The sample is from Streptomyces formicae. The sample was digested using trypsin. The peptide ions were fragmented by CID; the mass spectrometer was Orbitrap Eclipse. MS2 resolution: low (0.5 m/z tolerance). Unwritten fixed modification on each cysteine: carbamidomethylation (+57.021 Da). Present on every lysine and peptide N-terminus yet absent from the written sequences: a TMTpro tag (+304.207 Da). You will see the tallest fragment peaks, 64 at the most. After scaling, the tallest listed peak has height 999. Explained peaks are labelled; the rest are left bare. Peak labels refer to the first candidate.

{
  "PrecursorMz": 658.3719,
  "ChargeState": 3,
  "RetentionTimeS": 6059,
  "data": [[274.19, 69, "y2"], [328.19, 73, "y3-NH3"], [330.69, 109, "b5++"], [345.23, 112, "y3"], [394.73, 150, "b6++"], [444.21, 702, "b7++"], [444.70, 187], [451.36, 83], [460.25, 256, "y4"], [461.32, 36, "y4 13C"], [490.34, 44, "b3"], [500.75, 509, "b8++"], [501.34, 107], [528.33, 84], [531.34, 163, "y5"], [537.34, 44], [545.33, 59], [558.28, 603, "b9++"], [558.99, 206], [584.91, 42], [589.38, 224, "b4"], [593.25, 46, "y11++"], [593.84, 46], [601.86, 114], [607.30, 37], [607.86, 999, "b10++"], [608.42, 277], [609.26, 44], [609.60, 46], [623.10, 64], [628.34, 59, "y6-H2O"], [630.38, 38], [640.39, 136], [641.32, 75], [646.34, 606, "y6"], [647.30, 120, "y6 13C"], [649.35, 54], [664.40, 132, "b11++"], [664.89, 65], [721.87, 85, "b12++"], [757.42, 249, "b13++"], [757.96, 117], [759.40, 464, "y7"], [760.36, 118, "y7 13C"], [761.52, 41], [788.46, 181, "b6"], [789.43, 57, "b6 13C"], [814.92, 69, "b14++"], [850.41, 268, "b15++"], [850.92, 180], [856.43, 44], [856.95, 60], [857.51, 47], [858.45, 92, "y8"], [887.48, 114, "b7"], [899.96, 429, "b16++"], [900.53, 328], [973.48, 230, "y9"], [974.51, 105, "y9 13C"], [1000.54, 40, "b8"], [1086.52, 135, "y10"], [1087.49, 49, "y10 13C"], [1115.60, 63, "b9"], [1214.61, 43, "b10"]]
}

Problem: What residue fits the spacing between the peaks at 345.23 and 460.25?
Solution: Spacing 115.02 -> aspartate (D), residue mass 115.03.

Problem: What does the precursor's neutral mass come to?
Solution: Evaluating 3 × (m/z − 1.00728) gives 1972.094 Da.

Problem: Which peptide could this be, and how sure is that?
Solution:
1. GGAVAQVLDVLDADAVR - 99%

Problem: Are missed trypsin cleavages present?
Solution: No missed cleavages.